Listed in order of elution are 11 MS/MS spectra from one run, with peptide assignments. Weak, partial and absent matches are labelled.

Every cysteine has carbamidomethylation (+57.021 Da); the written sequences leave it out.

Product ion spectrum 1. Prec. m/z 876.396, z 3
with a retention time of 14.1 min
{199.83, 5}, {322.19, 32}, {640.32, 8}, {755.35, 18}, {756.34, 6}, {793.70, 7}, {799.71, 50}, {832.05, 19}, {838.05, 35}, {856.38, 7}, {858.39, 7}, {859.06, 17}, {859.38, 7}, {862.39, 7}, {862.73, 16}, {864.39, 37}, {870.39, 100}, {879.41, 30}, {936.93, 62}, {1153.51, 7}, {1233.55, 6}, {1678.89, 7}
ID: DDRPRDDRPAAEGEQPQGEGEFR
ID confidence: 60%
Assignments:
ion	m/z
precursor-H2O+++	870.39
y17++	936.93
y21+++	799.71
y22+++	838.05
y2	322.19
y16++	879.41
b6	755.35
b5	640.32
b21++	1153.51
y11	1233.55

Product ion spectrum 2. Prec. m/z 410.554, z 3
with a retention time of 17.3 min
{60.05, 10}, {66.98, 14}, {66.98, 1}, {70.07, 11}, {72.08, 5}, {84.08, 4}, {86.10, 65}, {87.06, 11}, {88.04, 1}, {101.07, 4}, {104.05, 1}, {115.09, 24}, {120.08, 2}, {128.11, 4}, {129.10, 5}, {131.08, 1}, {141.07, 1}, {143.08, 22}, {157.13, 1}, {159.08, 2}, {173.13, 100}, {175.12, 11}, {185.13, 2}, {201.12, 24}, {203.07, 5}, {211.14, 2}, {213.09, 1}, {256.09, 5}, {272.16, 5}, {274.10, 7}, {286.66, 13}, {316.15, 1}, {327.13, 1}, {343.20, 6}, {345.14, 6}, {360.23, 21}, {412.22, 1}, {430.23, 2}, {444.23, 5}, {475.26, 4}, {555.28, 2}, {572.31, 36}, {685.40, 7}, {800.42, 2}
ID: SLAASDLPDGKR
ID confidence: 99%
Assignments:
ion	m/z
a2	173.13
immonium L/I	86.10
y5	572.31
b2	201.12
internal AA-CO	115.09
internal AA	143.08
y3	360.23
y5++	286.66
immonium P	70.07
y1	175.12
a1	60.05
y6	685.40
internal ASD	274.10
internal AASD	345.14
b4	343.20
internal ASD-H2O	256.09
b3	272.16
internal SD	203.07
y8++	444.23
immonium K-NH3	84.08
y4	475.26
internal LA	185.13
internal LP	211.14
b5	430.23
y7	800.42
y5-NH3	555.28
internal AS	159.08
immonium D	88.04
internal LA-CO	157.13
internal SDL	316.15
internal AS-H2O	141.07
b5-H2O	412.22
internal AS-CO	131.08
internal PD	213.09

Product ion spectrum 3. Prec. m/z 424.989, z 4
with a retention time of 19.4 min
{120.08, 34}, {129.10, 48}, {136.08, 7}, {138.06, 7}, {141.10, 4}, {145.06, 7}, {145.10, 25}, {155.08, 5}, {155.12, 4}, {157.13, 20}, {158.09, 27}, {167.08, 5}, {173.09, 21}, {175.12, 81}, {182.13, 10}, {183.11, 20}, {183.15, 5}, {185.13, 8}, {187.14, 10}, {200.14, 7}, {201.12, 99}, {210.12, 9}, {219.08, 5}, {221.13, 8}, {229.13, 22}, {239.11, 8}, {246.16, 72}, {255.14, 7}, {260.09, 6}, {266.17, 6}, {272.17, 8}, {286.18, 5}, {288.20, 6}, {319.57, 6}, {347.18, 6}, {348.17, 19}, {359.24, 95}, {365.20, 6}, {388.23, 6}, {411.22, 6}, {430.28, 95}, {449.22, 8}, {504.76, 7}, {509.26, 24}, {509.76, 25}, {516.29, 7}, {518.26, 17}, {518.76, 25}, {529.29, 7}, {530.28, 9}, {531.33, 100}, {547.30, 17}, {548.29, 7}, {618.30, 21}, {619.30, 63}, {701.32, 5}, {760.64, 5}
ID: QVHTVKSGDTLTAIAR
ID confidence: 90%
Assignments:
ion	m/z
y5	531.33
internal TV	201.12
y3	359.24
y4	430.28
y1	175.12
y2	246.16
y1-NH3	158.09
internal TA-CO	145.10
y2-NH3	229.13
internal TA	173.09
internal AI-CO	157.13
internal TV-H2O	183.11
b3-NH3	348.17
b5-H2O	547.30
b10-H2O++	518.26
b2-H2O	210.12
b4-NH3	449.22
internal AI	185.13
internal HT	239.11
a2	200.14
b5-NH3	548.29
internal SG	145.06
b3-H2O	347.18
internal SGD	260.09
b3	365.20
y5++	266.17
internal LTA	286.18
internal TA-H2O	155.08

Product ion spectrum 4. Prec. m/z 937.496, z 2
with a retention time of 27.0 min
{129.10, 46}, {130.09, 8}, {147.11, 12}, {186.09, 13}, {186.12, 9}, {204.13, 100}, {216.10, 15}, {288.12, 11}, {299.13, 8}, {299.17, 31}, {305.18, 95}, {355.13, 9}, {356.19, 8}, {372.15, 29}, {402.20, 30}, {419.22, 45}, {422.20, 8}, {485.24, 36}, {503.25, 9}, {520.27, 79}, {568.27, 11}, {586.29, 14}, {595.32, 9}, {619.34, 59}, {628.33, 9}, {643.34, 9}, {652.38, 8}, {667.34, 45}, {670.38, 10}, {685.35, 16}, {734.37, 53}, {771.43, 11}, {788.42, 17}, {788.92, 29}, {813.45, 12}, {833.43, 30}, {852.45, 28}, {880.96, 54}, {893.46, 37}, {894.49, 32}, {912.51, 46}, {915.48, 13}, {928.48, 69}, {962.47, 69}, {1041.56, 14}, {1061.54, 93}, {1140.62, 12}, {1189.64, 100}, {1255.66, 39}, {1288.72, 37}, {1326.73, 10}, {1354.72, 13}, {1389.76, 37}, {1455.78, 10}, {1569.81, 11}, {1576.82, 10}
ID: IGQGETVKVEVDVTNTGK
ID confidence: 99%
Assignments:
ion	m/z
y11	1189.64
y2	204.13
y3	305.18
y10	1061.54
y5	520.27
precursor-H2O++	928.48
y9	962.47
y6	619.34
y17++	880.96
y7	734.37
y1-H2O	129.10
b9	912.51
y4	419.22
b7-H2O	667.34
b12	1255.66
y12	1288.72
y13	1389.76
b5	485.24
b3	299.17
y8	833.43
y4-NH3	402.20
y15++ iso1	788.92
internal GQGE	372.15
y16++	852.45
y15++	788.42
b7	685.35
internal TN	216.10
b10	1041.56
b6	586.29
internal GQ	186.09
b13	1354.72
b11	1140.62
y1	147.11
b8	813.45
b6-H2O	568.27
internal GET	288.12
b15	1569.81
a13	1326.73
b14	1455.78
b12++	628.33
y5-NH3	503.25
y11++	595.32
y2-H2O	186.12
y1-NH3	130.09
b4	356.19

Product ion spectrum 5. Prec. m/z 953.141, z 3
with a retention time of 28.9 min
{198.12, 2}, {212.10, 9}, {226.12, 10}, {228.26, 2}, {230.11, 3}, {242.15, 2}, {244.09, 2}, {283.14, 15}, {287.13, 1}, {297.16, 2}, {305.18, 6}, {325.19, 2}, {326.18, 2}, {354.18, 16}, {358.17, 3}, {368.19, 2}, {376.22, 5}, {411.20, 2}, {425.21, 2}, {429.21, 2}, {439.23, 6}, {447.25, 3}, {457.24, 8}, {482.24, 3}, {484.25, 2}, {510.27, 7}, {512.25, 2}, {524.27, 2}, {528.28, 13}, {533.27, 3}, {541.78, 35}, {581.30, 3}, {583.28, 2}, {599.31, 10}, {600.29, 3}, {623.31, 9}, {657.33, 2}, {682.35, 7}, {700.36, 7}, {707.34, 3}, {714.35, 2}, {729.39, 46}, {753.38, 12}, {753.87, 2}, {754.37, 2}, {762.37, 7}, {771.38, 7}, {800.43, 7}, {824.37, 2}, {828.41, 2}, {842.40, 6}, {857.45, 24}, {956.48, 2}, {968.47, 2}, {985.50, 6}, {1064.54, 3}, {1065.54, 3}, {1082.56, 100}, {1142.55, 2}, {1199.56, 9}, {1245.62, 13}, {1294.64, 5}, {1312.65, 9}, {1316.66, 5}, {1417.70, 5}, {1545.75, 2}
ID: AVGSAAAATAGQDQIQTAYPQGAPGQAASAK
ID confidence: 99%
Assignments:
ion	m/z
y12	1082.56
y8	729.39
y12++	541.78
y10	857.45
internal PQGA	354.18
internal PQG	283.14
y13	1245.62
b7	528.28
b10-H2O	753.38
b8	599.31
internal PQ	226.12
internal QT-H2O	212.10
y13++	623.31
b15	1312.65
b14	1199.56
b6	457.24
b9-H2O	682.35
b9	700.36
y9	800.43
b7-H2O	510.27
y3	305.18
b6-H2O	439.23
y11	985.50
y4	376.22
y14	1316.66
y15	1417.70
b15-H2O	1294.64
y12-NH3	1065.54
y12-NH3++	533.27
internal TAGQ	358.17
b8-H2O	581.30
y12-H2O	1064.54
internal QT	230.11
y5	447.25
y11-H2O++	484.25
b12	956.48
internal PGQAA	425.21
y11-NH3	968.47
b4-H2O	297.16
internal QD	244.09
internal QI	242.15
b11	828.41
internal PQ-CO	198.12
b5-H2O	368.19
internal PGQAAS	512.25
internal GSAA	287.13

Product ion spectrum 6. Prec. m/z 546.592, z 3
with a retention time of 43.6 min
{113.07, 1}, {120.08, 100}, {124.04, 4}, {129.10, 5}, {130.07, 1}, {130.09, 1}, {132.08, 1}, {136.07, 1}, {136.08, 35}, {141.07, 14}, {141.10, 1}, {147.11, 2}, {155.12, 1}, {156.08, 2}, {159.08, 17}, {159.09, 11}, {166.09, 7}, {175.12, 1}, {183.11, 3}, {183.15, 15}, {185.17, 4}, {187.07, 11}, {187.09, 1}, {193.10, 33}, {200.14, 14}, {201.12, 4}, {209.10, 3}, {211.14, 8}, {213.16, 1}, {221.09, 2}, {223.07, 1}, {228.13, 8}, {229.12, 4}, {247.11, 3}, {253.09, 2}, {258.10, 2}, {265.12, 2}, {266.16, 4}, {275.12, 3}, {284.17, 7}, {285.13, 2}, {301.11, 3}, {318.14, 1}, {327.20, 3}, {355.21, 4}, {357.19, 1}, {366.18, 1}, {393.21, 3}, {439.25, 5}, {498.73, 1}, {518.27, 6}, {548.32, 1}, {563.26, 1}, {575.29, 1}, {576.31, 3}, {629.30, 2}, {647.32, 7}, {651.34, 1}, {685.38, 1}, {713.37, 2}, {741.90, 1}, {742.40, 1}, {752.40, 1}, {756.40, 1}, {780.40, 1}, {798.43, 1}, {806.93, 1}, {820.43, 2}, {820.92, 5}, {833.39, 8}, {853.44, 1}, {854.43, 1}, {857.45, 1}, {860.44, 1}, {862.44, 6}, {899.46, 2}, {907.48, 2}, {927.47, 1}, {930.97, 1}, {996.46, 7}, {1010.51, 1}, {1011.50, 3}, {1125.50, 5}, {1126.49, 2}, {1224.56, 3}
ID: GENLVEYWEYAHK
ID confidence: 99%
Assignments:
ion	m/z
immonium Y	136.08
a2	159.08
b2	187.07
immonium W	159.09
y6	833.39
y5	647.32
y7	996.46
y2	284.17
y4	518.27
y8	1125.50
y1-H2O	129.10
y3	355.21
y2-H2O	266.16
b3	301.11
internal NLV	327.20
y9	1224.56
y1	147.11
y5-H2O	629.30
y1-NH3	130.09
y8++	563.26
y7++	498.73

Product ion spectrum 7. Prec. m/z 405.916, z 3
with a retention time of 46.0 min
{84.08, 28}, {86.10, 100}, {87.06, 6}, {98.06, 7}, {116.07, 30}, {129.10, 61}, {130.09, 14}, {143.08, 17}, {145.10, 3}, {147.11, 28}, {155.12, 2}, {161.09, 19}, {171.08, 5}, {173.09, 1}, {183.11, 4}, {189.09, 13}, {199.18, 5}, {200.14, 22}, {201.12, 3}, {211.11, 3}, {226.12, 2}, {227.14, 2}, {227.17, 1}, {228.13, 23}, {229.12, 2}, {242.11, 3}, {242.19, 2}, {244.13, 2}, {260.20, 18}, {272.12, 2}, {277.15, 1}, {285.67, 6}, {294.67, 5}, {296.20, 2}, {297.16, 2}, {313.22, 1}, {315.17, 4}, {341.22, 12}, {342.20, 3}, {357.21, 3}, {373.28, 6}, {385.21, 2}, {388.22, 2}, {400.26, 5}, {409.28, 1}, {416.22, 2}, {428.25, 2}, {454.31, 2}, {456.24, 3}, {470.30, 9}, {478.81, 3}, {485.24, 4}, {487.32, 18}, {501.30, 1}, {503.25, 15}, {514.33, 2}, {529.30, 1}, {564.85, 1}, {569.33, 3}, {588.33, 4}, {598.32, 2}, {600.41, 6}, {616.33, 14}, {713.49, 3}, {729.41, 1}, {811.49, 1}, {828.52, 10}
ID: STAKDILNLIK
ID confidence: 99%
Assignments:
ion	m/z
immonium L/I	86.10
y1-H2O	129.10
immonium K-NH3	84.08
y1	147.11
internal LN	228.13
internal AK	200.14
a2	161.09
y2	260.20
y4	487.32
b5	503.25
y1-NH3	130.09
b6	616.33
b2	189.09
internal ILN	341.22
y7	828.52
y4-NH3	470.30
y5	600.41
immonium N	87.06
y3	373.28
b2-H2O	171.08
internal IL-CO	199.18
b5-H2O	485.24
internal AKD	315.17
a6	588.33
internal KDI	357.21
internal DIL	342.20
internal TA-CO	145.10
internal DILN	456.24
internal DI-CO	201.12
b3-H2O	242.11
y8++	478.81
y6	713.49
internal KD	244.13
b4	388.22
y2-H2O	242.19
y9++	514.33
b6-H2O	598.32
internal AKDI	428.25
internal DI	229.12
internal ILNL	454.31
internal TAKD	416.22
internal TA	173.09
y7-NH3	811.49
y10++	564.85
internal IL	227.17
b7	729.41

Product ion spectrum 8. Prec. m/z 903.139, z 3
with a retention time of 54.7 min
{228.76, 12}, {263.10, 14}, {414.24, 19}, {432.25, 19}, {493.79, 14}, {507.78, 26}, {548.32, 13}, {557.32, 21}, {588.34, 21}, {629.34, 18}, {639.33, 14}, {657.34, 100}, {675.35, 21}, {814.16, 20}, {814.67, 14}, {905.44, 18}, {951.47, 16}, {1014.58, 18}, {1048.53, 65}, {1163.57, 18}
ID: FDKKPDVAIVVFGENPYAEGVGDLK
ID confidence: 90%
Assignments:
ion	m/z
y10	1048.53
b9++	507.78
y6	588.34
b10++	557.32
y4	432.25
b9	1014.58
y9	951.47
b2	263.10
b10-H2O++	548.32

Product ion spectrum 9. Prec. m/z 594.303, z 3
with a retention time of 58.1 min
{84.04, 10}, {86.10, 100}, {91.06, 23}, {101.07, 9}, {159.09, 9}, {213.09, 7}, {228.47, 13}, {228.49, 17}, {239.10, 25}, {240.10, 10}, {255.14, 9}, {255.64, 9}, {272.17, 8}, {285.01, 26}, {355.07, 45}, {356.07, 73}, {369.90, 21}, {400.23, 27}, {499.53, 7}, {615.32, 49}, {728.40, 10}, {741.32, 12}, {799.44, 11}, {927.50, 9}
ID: IGGDPDWLQAISQGAPR
ID confidence: 90%
Assignments:
ion	m/z
immonium L/I	86.10
y6	615.32
y4	400.23
b7	741.32
y8	799.44
immonium Q-NH3	84.04
y7	728.40
immonium W	159.09
y9	927.50
immonium Q	101.07
y2-NH3	255.14
y2	272.17
internal DP	213.09

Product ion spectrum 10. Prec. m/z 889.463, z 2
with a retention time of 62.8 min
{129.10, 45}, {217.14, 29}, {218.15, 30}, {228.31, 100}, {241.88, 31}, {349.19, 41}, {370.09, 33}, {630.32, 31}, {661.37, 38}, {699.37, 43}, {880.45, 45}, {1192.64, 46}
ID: EGEAAKLNALFDAVMAK
ID confidence: 90%
Assignments:
ion	m/z
y11	1192.64
y1-H2O	129.10
precursor-H2O++	880.45
b7	699.37
y3	349.19
b12++	630.32
y2	218.15

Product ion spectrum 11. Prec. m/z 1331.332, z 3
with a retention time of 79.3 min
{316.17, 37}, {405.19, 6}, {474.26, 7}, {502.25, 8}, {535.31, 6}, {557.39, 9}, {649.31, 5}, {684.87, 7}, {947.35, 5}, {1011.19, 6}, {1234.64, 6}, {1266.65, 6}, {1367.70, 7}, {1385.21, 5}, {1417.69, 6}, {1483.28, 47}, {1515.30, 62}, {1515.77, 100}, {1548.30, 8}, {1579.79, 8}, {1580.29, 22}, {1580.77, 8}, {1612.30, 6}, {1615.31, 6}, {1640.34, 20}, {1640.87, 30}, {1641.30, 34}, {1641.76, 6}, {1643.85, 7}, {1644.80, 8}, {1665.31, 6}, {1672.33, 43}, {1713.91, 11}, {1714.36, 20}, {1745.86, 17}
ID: MIAWFGGAEPVTAEGAM[+15.9949]ALASAYQAIGQNPQATDLIRR
ID confidence: 90%
Assignments:
ion	m/z
y33++	1672.33
b3	316.17
y30++ iso1	1580.29
y33-CH4SO++	1640.34
y34++	1745.86
y4	557.39
b4	502.25
y30++	1579.79
y12++	684.87
a4	474.26
internal AWF	405.19
y24++	1266.65
y24-CH4SO++	1234.64
y31++	1615.31
y9++	535.31
b5	649.31

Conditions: Sample from Caulobacter vibrioides. Formaldehyde-crosslinked cells grown in M2G with xylose were lysed (French press, Triton X-100), anti-FLAG magnetic bead pull-down, on-bead trypsin digestion, C18 cleanup, LC-MS/MS on Q Exactive Plus. Recorded for this sample: strain: NA1000 derivative; material: cells; extract: anti-FLAG co-immunoprecipitation after formaldehyde crosslinking. The protein sample was treated with trypsin for digestion. Instrument and fragmentation method: Q Exactive Plus, HCD.